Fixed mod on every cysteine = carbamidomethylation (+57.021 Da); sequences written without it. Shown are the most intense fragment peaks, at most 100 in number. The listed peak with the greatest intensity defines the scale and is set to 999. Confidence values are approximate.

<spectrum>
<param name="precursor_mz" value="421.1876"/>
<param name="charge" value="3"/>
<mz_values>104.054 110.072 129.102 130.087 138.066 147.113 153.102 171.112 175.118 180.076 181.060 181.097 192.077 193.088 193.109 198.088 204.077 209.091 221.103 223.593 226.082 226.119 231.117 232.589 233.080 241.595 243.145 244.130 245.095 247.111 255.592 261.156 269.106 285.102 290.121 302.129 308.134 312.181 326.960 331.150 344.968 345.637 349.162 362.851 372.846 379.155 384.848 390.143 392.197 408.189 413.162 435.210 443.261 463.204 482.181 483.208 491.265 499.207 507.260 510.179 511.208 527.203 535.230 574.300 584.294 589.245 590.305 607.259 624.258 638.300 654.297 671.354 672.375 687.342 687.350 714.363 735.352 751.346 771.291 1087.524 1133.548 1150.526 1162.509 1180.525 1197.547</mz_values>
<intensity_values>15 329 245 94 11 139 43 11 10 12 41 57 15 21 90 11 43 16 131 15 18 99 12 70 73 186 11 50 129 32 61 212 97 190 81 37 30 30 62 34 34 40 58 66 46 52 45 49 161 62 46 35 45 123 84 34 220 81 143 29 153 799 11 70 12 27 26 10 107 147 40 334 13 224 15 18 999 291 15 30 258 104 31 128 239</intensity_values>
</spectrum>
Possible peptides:
- HM[+15.9949]QNPM[+15.9949]VMNK (fairly confident)
- HM[+15.9949]QNPMVM[+15.9949]NK (doubtful)
Mods: oxidation on M2 and oxidation on M6; Chemical formula: C50H84N16O16S3; Precursor mass error: -0.3 ppm; Bond coverage: 8 of 9; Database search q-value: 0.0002; Measured neutral mass: 1260.541 Da
Assigned peaks, taking the likeliest candidate:
- 147.113: y1
- 261.156: y2
- 392.197: y3
- 491.265: y4
- 638.300: y5
- 735.352: y6
- 285.102: b2
- 413.162: b3
- 527.203: b4
- 624.258: b5
- 771.291: b6
- 129.102: y1-H2O
- 130.087: y1-NH3
- 243.145: y2-H2O
- 244.130: y2-NH3
- 574.300: y5-CH4SO
- 671.354: y6-CH4SO
- 221.103: b2-CH4SO
- 349.162: b3-CH4SO
- 463.204: b4-CH4SO
- 510.179: b4-NH3
- 255.592: b4-NH3^2
- 499.207: a4
- 231.117: internal VM
- 245.095: internal PM[+15.9949]
- 247.111: internal M[+15.9949]V
- 390.143: internal M[+15.9949]QN
- 589.245: internal PM[+15.9949]VMN
- 104.054: immonium M
- 110.072: immonium H

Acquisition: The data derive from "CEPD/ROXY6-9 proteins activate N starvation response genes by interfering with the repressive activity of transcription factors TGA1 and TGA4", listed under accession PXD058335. Organism of origin: Arabidopsis thaliana. The sample: strain: Col-0; material: root; treatment: biotin 150 µM, 1 h; extract: streptavidin pull-down of biotinylated proteins. For digestion, trypsin was used. MS instrument: Q Exactive HF. Multiply charged fragments may be listed at their singly charged m/z, since the data were charge-deconvoluted.